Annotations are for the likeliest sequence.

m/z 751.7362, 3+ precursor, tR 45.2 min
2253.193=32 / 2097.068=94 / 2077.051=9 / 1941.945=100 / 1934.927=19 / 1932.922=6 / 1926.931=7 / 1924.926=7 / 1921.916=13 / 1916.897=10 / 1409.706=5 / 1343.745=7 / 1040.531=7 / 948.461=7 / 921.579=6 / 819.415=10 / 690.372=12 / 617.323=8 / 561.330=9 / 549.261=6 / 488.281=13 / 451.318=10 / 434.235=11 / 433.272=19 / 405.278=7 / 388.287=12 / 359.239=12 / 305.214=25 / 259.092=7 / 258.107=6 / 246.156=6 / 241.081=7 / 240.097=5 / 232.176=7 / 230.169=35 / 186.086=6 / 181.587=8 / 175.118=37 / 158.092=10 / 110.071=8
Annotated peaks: 175.118 -> y1 +R, 246.156 -> y2 +A, 359.239 -> y3 +L, 488.281 -> y4 +E, 617.323 -> y5 +E, 433.272 -> b1 +[+304.2071]-Q, 561.330 -> b2 +Q, 690.372 -> b3 +E, 819.415 -> b4 +E, 948.461 -> b5 +E, 158.092 -> y1-17, 405.278 -> a1, 2253.193 -> parent, 305.214 -> whole tag
What it could be:
* [+304.2071]-QQEEEQQK[+304.2071]EELAR (confidence 99%)
Mods: a TMTpro tag on the N-terminus and a TMTpro tag on K8 | Calculated monoisotopic mass: 2252.1894 Da | Precursor error: -1.2 ppm | Share of listed intensity explained: 33% | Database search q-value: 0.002 | Species: Mus musculus | Observed mass: 2252.187 Da

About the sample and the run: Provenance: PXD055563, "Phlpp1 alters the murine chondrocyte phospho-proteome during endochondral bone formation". Taxonomy: Mus musculus. Sample details: material: chondrocytes; extract: total protein (unenriched); fraction: 10. Proteolysis: trypsin. Acquisition was done on Orbitrap Fusion Lumos.